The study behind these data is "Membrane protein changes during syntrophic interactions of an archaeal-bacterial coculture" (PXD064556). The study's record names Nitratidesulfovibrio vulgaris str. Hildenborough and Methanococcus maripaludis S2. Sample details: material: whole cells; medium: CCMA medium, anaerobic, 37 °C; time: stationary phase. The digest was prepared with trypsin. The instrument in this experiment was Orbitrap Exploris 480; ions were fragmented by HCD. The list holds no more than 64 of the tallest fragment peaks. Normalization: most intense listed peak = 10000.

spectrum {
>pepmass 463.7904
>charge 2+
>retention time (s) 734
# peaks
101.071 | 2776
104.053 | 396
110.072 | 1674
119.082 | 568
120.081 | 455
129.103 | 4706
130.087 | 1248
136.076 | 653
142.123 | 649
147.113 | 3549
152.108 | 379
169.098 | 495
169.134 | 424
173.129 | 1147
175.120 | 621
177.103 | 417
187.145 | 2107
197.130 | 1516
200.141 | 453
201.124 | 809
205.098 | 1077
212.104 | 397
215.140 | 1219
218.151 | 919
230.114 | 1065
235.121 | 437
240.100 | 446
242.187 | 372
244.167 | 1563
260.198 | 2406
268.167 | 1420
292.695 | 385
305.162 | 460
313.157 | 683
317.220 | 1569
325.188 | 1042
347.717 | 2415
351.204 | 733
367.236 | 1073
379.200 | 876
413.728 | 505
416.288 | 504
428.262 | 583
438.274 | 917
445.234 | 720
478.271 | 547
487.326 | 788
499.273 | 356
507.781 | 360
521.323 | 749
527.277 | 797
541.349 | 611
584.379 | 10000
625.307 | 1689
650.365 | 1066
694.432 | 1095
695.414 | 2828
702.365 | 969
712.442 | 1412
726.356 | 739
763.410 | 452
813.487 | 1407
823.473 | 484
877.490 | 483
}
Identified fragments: 147.113 = y1 +K; 218.151 = y2 +A; 317.220 = y3 +V; 416.288 = y4 +V; 487.326 = y5 +A; 244.167 = y5(2+); 584.379 = y6 +P; 292.695 = y6(2+); 712.442 = y7 +Q; 813.487 = y8 +T; 215.140 = b2 +LT; 129.103 = y1-H2O; 130.087 = y1-NH3; 200.141 = y2-H2O; 201.124 = y2-NH3; 695.414 = y7-NH3; 197.130 = b2-H2O; 325.188 = b3-H2O; 187.145 = a2; 169.098 = internal PA; 212.104 = internal TQ-H2O; 230.114 = internal TQ; 268.167 = internal PAV; 367.236 = internal PAVV; 438.274 = internal PAVVA; 101.071 = immonium Q
Peptide: LTQPAVVAK
Confidence in the match: 0.99
Modified residues: none | Chemical formula: C42H75N11O12 | Theoretical neutral mass: 925.5597 Da | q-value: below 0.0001 | Source protein: Heterodisulfide reductase, transmembrane subunit, putative (DVU_0850, Q72DS9) | Species: Nitratidesulfovibrio vulgaris | Order not shown by the fragments: none